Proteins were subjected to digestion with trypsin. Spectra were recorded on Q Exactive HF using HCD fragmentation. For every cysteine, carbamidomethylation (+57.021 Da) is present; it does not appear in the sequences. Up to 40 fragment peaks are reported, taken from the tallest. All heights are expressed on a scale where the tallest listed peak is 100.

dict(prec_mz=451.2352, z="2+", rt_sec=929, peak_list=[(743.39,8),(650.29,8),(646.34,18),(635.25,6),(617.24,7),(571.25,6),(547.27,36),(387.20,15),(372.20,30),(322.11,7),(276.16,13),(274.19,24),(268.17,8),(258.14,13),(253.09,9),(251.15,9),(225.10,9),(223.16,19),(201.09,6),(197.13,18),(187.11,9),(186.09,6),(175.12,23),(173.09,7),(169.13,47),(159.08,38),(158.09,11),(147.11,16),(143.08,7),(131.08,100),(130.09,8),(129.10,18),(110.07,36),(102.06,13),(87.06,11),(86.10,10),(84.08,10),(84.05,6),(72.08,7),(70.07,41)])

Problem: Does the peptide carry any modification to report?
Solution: None.

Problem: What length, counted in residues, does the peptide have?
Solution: Peptide length = 9 residues.

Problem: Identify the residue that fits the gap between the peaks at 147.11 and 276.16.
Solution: The distance between the peaks is 129.05, which fits the residue mass of glutamate (E), 129.04.

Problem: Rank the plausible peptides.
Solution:
* SAPVAAEEK | confident

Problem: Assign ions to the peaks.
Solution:
70.07 → imm. P
72.08 → imm. V
84.05 → imm. E-H2O
84.08 → imm. K-NH3
102.06 → imm. E
129.10 → y1-H2O
130.09 → y1-NH3
131.08 → a2
143.08 → int(AA)
147.11 → y1
159.08 → b2
169.13 → int(PV-CO)
173.09 → int(AE-CO)
197.13 → int(PV)
201.09 → int(AE)
258.14 → y2-H2O
268.17 → int(APV)
276.16 → y2
372.20 → y7^2
547.27 → y5
646.34 → y6
743.39 → y7

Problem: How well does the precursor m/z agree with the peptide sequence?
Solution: Since the calculated m/z is 451.2349, the error works out to +0.6 ppm.

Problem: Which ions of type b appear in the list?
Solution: b2.